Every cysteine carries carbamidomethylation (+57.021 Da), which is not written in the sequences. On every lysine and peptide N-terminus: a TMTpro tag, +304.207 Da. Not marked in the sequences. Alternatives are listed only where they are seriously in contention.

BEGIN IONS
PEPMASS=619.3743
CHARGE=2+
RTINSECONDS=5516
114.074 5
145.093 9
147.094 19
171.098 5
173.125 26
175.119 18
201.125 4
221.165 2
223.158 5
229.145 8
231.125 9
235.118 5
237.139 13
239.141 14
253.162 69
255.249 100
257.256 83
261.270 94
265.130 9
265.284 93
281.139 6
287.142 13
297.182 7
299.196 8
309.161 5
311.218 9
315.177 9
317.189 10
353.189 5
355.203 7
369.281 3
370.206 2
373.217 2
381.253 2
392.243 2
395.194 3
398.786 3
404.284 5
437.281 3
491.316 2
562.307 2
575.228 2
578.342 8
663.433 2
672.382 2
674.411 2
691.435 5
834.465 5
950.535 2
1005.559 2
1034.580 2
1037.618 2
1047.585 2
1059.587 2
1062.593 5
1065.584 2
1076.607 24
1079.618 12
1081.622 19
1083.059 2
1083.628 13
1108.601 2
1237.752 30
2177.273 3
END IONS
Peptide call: VSSITASLR
P(correct): 75%
Marked peaks: {"175.12": "y1", "834.47": "y8", "404.28": "b1", "491.32": "b2", "578.34": "b3", "691.44": "b4", "950.54": "b7", "663.43": "a4", "1237.75": "precursor"}

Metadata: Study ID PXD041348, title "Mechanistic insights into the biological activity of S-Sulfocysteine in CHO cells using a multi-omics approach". The material is from Cricetulus griseus. Recorded for this sample: run type: fraction series; strain: CHO-K1 GS; material: cells; extract: tryptic peptides, high pH reversed-phase fraction; fraction: fraction 4. Digestion of the proteins employed trypsin. Data acquired on timsTOF Pro.